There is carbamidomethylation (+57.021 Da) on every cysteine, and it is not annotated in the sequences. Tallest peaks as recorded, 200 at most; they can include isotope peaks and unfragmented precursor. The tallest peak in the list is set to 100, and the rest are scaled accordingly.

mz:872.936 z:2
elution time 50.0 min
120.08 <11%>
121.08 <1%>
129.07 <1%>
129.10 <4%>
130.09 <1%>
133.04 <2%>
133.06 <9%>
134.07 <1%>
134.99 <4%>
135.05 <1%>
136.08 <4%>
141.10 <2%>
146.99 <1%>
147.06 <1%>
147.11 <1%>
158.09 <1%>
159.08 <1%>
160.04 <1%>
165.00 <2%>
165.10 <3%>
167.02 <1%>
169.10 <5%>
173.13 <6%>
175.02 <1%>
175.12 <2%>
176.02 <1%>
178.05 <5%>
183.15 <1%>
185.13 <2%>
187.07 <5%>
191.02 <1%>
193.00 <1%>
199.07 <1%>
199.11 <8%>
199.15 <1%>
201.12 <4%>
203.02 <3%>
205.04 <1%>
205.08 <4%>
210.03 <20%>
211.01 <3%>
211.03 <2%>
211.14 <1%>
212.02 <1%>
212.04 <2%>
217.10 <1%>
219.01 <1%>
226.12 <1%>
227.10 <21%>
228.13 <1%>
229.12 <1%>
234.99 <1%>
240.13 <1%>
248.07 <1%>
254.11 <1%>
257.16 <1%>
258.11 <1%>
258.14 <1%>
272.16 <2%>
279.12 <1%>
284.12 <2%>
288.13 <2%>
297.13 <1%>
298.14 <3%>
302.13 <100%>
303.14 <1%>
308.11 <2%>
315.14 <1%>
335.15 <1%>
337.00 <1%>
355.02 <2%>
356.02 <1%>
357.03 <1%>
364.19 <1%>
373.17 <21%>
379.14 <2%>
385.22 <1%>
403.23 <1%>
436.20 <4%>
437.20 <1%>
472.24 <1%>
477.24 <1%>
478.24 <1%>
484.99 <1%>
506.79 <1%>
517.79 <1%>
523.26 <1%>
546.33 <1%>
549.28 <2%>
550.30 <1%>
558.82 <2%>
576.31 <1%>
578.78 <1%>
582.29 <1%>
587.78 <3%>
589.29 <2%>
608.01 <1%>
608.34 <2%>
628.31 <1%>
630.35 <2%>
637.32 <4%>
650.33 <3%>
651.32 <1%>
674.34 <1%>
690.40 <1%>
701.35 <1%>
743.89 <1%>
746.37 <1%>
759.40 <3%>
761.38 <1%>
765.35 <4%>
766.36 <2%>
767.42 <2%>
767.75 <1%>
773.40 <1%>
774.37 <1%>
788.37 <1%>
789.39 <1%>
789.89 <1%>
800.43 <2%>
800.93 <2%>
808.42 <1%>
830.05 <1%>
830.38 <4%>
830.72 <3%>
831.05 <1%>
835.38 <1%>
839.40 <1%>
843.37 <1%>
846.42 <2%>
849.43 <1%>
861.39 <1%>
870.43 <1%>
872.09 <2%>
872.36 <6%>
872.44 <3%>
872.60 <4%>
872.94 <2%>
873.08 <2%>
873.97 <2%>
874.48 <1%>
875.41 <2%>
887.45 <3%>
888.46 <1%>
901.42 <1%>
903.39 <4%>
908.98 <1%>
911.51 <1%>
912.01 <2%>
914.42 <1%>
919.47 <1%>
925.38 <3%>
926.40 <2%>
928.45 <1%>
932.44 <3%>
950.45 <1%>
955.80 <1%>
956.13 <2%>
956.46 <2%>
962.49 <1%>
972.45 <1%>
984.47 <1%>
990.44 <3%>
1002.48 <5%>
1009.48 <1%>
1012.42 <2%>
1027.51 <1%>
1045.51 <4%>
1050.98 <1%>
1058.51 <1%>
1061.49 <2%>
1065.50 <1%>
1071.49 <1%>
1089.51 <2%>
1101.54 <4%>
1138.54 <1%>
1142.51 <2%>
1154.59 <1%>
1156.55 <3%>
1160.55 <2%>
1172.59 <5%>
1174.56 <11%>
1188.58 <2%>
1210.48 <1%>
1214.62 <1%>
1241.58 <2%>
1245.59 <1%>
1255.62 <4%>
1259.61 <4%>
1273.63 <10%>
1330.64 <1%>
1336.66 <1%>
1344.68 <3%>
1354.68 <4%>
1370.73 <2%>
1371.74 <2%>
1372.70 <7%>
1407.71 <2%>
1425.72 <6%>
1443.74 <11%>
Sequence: LASPSGSTSSGLEVVAPEG
Match probability: 99%
Elemental formula: C73H121N19O30
Calculated monoisotopic mass: 1743.8527 Da
Intensity explained: 47%
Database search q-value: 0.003
From protein: Transcription intermediary factor 1-beta (TRIM28, Q13263)
Protein positions: 592-610
Order not shown by the fragments: L1-A2, P4-T8, E18-G19
Fragment ions: int AP-CO (141.10), int AS (159.08), int AP (169.10), b_2 (185.13), y_2-H2O (187.07), int PE-CO (199.11), int VV (199.15), int EV-CO (201.12), y_2 (205.08), int PE (227.10), int EV (229.12), int SGL-H2O (240.13), int SGL (258.14), b_3 (272.16), y_3-H2O (284.12), int APE (298.14), y_3 (302.13), y_3 M+1 (303.14), y_4 (373.17), y_5 (472.24), b_7-H2O (582.29), b_8 (701.35), b_9 (788.37), b_10 (875.41), b_11-H2O (914.42), b_11 (932.44), b_12-H2O (1027.51), b_12 (1045.51), b_13-H2O (1156.55), b_13 (1174.56), b_14-H2O (1255.62), b_14 (1273.63), b_15-H2O (1354.68), b_15 (1372.70), b_16-H2O (1425.72), b_16 (1443.74)

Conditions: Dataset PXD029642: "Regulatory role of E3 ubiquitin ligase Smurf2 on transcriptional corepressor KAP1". Sample: Homo sapiens. HEK293T cells co-transfected (PEI); NP-40 lysis; anti-FLAG (or anti-MYC) immunoprecipitation; urea elution; LC-MS/MS on Q Exactive; Proteome Discoverer searches including GlyGly (ubiquitin remnant) and phospho modifications. Conditions of this sample: strain: HEK293T; material: cells; genotype: FLAG-KAP1 overexpression. Cleavage enzyme: trypsin. Precursors were fragmented using HCD; instrument: Q Exactive.